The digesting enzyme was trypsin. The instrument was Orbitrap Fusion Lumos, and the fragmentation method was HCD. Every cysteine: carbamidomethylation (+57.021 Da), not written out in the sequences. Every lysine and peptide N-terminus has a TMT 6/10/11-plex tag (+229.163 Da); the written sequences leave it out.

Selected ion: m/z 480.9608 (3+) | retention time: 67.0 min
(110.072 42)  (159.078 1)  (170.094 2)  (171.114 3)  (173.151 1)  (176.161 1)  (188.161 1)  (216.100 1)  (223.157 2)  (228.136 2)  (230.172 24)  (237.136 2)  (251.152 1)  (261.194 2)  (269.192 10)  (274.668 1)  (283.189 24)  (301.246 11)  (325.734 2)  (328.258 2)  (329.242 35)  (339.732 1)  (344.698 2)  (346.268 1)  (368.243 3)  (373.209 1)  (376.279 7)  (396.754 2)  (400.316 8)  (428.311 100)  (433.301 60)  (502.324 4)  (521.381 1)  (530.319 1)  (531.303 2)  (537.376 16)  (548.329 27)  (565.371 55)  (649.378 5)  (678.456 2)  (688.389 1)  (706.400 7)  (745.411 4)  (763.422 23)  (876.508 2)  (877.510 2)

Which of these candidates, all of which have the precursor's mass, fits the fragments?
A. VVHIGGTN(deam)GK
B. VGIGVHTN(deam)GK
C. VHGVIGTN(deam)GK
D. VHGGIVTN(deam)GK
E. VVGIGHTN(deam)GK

VVHIGGTN(deam)GK, labeled A.

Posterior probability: 0.99
Explained peaks:
  376.279 y1
  433.301 y2
  548.329 y3
  274.668 y3 2+
  649.378 y4
  706.400 y5
  763.422 y6
  876.508 y7
  329.242 b1
  428.311 b2
  565.371 b3
  283.189 b3 2+
  678.456 b4
  339.732 b4 2+
  368.243 b5 2+
  396.754 b6 2+
  530.319 y3-H2O
  531.303 y3-NH3
  688.389 y5-H2O
  344.698 y5-H2O 2+
  745.411 y6-H2O
  373.209 y6-H2O 2+
  301.246 a1
  400.316 a2
  537.376 a3
  159.078 internal GT
  171.114 internal IG
  216.100 internal GGT
  223.157 internal HI-CO
  228.136 internal IGG
  237.136 internal VH
  251.152 internal HI
  110.072 Imm-H
  230.172 cleaved tag
  877.510 y7 isotope